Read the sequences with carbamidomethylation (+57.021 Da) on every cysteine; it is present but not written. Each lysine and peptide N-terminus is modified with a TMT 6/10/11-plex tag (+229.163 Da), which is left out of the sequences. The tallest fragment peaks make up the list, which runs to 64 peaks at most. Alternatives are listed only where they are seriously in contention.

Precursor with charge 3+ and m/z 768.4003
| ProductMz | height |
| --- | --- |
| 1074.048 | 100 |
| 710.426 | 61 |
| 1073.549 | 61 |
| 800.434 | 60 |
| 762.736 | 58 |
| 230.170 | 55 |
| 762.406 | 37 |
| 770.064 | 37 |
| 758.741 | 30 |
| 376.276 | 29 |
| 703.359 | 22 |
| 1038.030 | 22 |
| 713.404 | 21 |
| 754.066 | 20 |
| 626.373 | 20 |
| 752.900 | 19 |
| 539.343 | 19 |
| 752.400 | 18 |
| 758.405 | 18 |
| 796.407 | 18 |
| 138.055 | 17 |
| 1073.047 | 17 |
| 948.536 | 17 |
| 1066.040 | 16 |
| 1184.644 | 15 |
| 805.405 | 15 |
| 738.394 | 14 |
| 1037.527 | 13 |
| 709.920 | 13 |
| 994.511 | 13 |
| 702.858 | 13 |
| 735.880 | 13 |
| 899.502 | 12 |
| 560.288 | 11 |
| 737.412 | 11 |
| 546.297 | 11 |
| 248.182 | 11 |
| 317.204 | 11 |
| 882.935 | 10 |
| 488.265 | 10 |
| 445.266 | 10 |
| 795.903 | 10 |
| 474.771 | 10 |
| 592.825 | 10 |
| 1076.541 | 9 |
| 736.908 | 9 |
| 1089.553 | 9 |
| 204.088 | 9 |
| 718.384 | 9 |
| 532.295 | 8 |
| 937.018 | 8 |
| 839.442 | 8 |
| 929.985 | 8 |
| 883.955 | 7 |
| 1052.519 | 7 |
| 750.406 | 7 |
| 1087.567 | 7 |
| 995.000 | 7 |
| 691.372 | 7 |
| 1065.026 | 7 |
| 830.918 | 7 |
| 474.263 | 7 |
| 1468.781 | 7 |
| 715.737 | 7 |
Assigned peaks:
m/z 376.276: y1+
m/z 539.343: y2+
m/z 626.373: y3+
m/z 713.404: y4+
m/z 800.434: y5+
m/z 899.502: y6+
m/z 1087.567: y8+
m/z 1184.644: y9+
m/z 592.825: y9++
m/z 929.985: y15++
m/z 317.204: b1+
m/z 445.266: b2+
m/z 532.295: b3+
m/z 718.384: b4+
m/z 805.405: b5+
m/z 488.265: b6++
m/z 560.288: b8++
m/z 702.858: b11++
m/z 752.400: b12++
m/z 795.903: b13++
m/z 882.935: b15++
m/z 830.918: b14-NH3++
m/z 762.406: prec-H2O+++
m/z 762.736: prec-NH3+++
m/z 230.170: whole tag
m/z 752.900: b12++ 13C
m/z 796.407: b13++ 13C
Best candidate: SQSWSR[Methyl]GSPSTVSSSYK
How sure: good
Modified residues: methylation on R6 | Chemical formula: C94[13C]8H161N25[15N]2O33 | Calculated mass: 2302.1959 Da | Mass error: -7.3 ppm | Explained intensity: 44% | Cleavages seen: 14 of 16 | Observed mass: 2302.179 Da | Residues whose order the peaks leave open: G7-S8, S10-T11

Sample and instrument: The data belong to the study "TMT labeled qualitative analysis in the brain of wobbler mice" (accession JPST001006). Sample source (organism): Mus musculus. Experimental condition: material: brain; tmt mix: wobbler and wild type; fraction: 12. The sample was digested using trypsin. Note that the instrument was Q Exactive.